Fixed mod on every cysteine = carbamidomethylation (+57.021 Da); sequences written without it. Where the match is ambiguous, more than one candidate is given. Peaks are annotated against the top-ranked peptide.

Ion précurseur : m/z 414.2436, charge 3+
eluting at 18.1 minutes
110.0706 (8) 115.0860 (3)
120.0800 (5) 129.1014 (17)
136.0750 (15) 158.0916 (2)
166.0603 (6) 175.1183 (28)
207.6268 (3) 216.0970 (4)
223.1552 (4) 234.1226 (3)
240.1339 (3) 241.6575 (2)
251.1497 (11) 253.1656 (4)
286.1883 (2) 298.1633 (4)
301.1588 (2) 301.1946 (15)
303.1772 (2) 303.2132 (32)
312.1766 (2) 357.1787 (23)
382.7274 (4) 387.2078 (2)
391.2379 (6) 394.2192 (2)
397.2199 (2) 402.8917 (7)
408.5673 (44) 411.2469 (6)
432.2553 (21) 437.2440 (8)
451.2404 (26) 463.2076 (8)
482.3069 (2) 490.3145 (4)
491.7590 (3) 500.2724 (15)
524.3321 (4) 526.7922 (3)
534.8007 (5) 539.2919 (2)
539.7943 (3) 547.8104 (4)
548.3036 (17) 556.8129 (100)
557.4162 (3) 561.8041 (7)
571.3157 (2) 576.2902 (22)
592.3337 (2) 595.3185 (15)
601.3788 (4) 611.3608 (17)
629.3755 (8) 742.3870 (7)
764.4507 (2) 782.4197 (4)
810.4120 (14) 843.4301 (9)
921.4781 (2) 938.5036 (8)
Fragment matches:
m/z 120.0800: Imm-F
m/z 136.0750: Imm-Y
m/z 158.0916: y1-NH3
m/z 175.1183: y1
m/z 207.6268: y3-H2O²⁺
m/z 241.6575: b4-NH3²⁺
m/z 286.1883: y2-NH3
m/z 298.1633: y4²⁺
m/z 303.2132: y2
m/z 408.5673: parent-NH3³⁺
m/z 432.2553: y3
m/z 482.3069: b4-NH3
m/z 491.7590: y7-NH3²⁺
m/z 500.2724: y7²⁺
m/z 547.8104: y8-H2O²⁺
m/z 548.3036: y8-NH3²⁺
m/z 556.8129: y8²⁺
m/z 595.3185: y4
m/z 629.3755: b5-NH3
m/z 742.3870: y5
m/z 843.4301: y6
m/z 921.4781: b7-NH3
m/z 938.5036: b7
Putative peptide: KLRTFYEKR, 99%
Precursor error: +0.1 ppm | Share of listed intensity explained: 56% | Cleavages seen: 8 of 8 | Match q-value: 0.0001 | Protein: Small ribosomal subunit protein eS6 (RPS6, P62753) | Protein positions: 23-31 | Protein's organism: Homo sapiens

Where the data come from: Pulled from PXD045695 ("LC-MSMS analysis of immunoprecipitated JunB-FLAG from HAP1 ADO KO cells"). Sample from Homo sapiens. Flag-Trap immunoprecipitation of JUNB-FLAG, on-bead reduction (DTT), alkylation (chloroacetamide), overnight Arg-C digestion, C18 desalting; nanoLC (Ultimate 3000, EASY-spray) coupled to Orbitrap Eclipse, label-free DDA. Recorded for this sample: strain: HAP1; material: cells; genotype: ADO knockout, transfected with JUNB-FLAG plasmid; health: chronic myelogenous leukemia derived cell line; treatment: non-targeting control siRNA; dose: 25 nM siRNA; medium: IMDM; extract: JUNB-FLAG immunoprecipitation (Flag-Trap), Arg-C digest. Acquisition details: instrument Orbitrap Eclipse, fragmentation HCD.